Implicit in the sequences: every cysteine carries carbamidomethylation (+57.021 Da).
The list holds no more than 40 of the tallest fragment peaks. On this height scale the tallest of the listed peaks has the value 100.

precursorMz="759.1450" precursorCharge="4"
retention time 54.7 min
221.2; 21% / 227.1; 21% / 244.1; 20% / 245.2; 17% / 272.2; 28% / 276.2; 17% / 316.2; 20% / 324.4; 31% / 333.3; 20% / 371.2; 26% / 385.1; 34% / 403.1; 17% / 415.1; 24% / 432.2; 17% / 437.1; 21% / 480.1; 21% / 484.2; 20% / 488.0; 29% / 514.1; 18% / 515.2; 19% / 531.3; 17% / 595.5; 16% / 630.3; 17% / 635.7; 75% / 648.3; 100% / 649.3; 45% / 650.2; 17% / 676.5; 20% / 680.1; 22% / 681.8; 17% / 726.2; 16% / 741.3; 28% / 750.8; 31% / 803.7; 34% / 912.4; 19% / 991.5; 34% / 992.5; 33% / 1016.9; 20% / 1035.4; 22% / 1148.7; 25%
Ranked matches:
- KTFKPGTEIQDMIWHETPFVPAFSVK (90%)
PTMs: none | Monoisotopic mass: 3032.5470 Da | Bond coverage: 7 of 25 | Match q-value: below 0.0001 | Measured neutral mass: 3032.551 Da | Order not shown by the fragments: K1-I9, D11-T17, P18-V20, S24-K26
Peak assignments:
276.2: y5++
316.2: y3-NH3
333.3: y3
480.1: y4
630.3: y6-H2O
635.7: y16+++
648.3: y6
649.3: y6 iso1
681.8: b17+++
991.5: y9
1016.9: y17++

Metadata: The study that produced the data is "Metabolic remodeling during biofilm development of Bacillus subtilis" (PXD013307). Species of origin: Bacillus subtilis subsp. subtilis NCIB 3610 = ATCC 6051 = DSM 10. Sample details: strain: NCIB 3610; material: pellicle biofilm cells; time: 28 h. Enzyme: trypsin. Acquired with HCD fragmentation. The fragment scans are low resolution (about ±0.5 m/z).